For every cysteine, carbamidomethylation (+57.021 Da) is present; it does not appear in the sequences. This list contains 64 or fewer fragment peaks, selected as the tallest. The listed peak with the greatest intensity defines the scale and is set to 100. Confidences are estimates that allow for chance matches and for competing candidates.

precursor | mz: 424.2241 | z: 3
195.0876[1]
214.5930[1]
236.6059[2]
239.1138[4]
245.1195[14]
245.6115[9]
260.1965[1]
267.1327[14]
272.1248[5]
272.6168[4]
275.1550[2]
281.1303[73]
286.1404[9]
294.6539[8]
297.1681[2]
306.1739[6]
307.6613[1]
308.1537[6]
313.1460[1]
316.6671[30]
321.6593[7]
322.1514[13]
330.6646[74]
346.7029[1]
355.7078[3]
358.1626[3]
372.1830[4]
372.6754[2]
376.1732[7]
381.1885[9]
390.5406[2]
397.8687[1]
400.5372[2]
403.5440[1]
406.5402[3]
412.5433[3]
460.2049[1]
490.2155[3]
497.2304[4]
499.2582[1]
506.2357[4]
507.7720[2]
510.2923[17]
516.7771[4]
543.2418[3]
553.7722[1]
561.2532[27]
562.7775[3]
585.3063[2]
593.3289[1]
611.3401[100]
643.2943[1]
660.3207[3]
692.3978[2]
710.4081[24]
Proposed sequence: THHNAVTSYLK (0.99)
Modified residues: none
Formula: C56H87N17O17
Calculated monoisotopic mass: 1269.6466 Da
Intensity explained: 82%
Bond coverage: 9 of 10
Measured neutral mass: 1269.650 Da
Labelled peaks:
195.0876[1] "n/a"
214.5930[1] "n/a"
236.6059[2] "b4-H2O 2+"
239.1138[4] "b2"
245.1195[14] "n/a"
245.6115[9] "b4 2+"
260.1965[1] "y2"
267.1327[14] "n/a"
272.1248[5] "b5-H2O 2+"
272.6168[4] "b5-NH3 2+"
275.1550[2] "n/a"
281.1303[73] "b5 2+"
286.1404[9] "n/a"
294.6539[8] "n/a"
297.1681[2] "y5-H2O 2+"
306.1739[6] "y5 2+"
307.6613[1] "n/a"
308.1537[6] "n/a"
313.1460[1] "n/a"
316.6671[30] "n/a"
321.6593[7] "b6-H2O 2+"
322.1514[13] "b6-NH3 2+"
330.6646[74] "b6 2+"
346.7029[1] "y6-H2O 2+"
355.7078[3] "y6 2+"
358.1626[3] "b3-H2O"
372.1830[4] "b7-H2O 2+"
372.6754[2] "b7-NH3 2+"
376.1732[7] "b3"
381.1885[9] "b7 2+"
390.5406[2] "y10 3+"
397.8687[1] "n/a"
400.5372[2] "n/a"
403.5440[1] "n/a"
406.5402[3] "n/a"
412.5433[3] "n/a"
460.2049[1] "int HHNA"
490.2155[3] "b4"
497.2304[4] "b9-H2O 2+"
499.2582[1] "n/a"
506.2357[4] "b9 2+"
507.7720[2] "y9-H2O 2+"
510.2923[17] "y4"
516.7771[4] "y9 2+"
543.2418[3] "b5-H2O"
553.7722[1] "b10-H2O 2+"
561.2532[27] "b5"
562.7775[3] "b10 2+"
585.3063[2] "y10 2+"
593.3289[1] "y5-H2O"
611.3401[100] "y5"
643.2943[1] "b6-NH3"
660.3207[3] "b6"
692.3978[2] "y6-H2O"
710.4081[24] "y6"

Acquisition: Peptides were generated by digestion with trypsin. Spectra were recorded on LTQ Orbitrap using CID fragmentation.